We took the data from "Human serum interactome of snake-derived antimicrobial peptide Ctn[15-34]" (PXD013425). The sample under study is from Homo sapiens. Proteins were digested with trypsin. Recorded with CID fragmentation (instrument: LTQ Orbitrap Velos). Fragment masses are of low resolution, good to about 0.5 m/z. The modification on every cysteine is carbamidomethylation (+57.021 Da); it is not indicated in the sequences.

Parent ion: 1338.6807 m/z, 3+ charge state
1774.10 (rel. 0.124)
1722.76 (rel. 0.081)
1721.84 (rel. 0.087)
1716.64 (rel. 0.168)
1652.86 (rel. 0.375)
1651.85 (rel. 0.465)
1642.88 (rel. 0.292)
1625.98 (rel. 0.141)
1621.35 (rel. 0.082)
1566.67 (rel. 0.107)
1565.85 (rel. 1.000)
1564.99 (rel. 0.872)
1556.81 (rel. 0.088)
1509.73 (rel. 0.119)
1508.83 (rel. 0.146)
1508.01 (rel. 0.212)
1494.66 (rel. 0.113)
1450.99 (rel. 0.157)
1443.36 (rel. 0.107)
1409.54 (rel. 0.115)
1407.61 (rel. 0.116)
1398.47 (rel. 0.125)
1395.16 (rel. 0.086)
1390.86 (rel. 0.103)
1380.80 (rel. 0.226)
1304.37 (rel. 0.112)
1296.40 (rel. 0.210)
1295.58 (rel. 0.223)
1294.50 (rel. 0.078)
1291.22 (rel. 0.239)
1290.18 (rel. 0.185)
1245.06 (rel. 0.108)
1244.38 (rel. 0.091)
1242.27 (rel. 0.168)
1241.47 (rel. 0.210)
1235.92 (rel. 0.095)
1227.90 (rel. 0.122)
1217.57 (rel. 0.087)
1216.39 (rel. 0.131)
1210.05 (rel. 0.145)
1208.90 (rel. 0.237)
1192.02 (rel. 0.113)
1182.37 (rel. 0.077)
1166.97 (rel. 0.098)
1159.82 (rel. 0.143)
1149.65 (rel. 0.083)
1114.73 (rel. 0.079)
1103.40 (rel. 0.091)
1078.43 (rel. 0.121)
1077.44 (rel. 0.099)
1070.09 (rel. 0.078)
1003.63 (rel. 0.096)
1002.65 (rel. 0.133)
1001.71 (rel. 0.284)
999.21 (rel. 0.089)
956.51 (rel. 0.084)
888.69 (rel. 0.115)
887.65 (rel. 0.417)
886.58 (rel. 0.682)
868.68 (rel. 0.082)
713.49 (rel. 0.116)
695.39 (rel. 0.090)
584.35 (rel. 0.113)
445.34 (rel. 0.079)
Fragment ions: {"y(4)": 445.34, "y(9)": 886.58, "y(10) +N[Deamidated]": 1001.71, "y(11) +L": 1114.73, "y(13) +YI": 1390.86, "y(20)++": 1078.43, "y(24)++": 1304.37, "y(32)+++": 1182.37, "b(5)": 584.35, "b(6) +E": 713.49, "b(11)": 1294.50, "b(12) +L": 1407.61, "b(15) +PCG": 1721.84, "b(21)++": 1208.90, "b(22)++ +A": 1244.38, "b(25)++ +HYI": 1450.99, "b(27)++ +LN[Deamidated]": 1564.99, "b(35)+++": 1290.18, "y(12) or y(33)+++": 1227.90, "y(9) iso1": 887.65, "y(10) iso1": 1002.65, "b(15) iso1": 1722.76}
Matches: {"SFVHLEPMSHELPCGHTQTVQAHYILN[Deamidated]GGTLLGLKK": "high"}
Mods: deamidation on N27
Formula: C179H281N49O52S2
Explained intensity: 38%
Bonds covered: 15 of 35
From protein: Alpha-2-macroglobulin (A2M, P01023)
Position in protein: 457-492
Protein's organism: Homo sapiens
Neutral mass: 4013.020 Da